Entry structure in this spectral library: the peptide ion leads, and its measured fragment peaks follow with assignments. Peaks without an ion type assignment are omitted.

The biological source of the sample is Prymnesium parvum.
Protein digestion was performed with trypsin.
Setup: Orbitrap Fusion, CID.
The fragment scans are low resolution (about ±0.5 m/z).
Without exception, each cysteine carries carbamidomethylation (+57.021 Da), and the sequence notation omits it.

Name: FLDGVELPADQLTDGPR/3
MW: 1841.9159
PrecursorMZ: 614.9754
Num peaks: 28
233.23 79 a2
261.20 364 b2
272.22 98 y2
329.18 247 y3
376.18 111 b3
444.25 283 y4
451.24 89 y8 2+
532.16 217 b5
535.35 714 y10 2+
545.29 999 y5
546.33 119 y5 isotope
582.94 193 y11-H2O 2+
591.75 128 y11 2+
593.34 94 b11 2+
609.00 157 prec-H2O 3+
647.33 131 y12-H2O 2+
649.76 292 b12 2+
656.39 102 y12 2+
658.38 220 y6
661.31 292 b6
700.47 158 b13 2+
734.47 63 y14 2+
774.48 960 b7
775.41 180 b7 isotope
782.87 84 y15-H2O 2+
786.38 130 y7 or b15 2+
1185.67 193 b11
1186.66 84 b11 isotope
Assignment confidence: very high, 99%